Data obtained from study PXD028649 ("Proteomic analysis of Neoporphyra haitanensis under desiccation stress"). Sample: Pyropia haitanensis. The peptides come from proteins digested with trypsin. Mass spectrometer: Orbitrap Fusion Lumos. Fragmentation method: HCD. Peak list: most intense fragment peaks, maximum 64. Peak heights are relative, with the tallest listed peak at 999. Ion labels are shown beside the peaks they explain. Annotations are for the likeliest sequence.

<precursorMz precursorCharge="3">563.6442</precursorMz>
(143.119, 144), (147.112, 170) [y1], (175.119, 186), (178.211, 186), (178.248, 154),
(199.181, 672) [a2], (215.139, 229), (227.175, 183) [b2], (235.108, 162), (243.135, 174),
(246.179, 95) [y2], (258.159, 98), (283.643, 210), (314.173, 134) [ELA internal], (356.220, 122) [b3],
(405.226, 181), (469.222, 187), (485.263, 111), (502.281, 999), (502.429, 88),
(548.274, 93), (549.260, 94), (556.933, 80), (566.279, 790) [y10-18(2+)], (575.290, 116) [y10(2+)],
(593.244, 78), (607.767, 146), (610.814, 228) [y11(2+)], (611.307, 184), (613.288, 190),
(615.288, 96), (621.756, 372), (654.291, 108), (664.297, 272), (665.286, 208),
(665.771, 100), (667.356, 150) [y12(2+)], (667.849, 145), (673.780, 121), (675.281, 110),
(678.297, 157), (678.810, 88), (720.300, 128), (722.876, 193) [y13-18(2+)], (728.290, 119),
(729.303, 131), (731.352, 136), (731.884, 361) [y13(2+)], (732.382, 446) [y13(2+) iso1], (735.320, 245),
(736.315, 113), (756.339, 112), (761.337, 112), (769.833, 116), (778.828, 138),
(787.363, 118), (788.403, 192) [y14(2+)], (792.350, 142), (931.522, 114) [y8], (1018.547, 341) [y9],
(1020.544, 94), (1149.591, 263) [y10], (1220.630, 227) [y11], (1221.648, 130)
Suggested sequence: IIELAMSDKVDDLVK
How sure: high, 99%
Runners-up: nothing close
Modified residues: none
Elemental formula: C74H129N17O25S
Error: +2.5 ppm
Bond coverage: 9 of 14
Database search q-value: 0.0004
Neutral mass: 1687.911 Da
Residues whose order the peaks leave open: D8-L13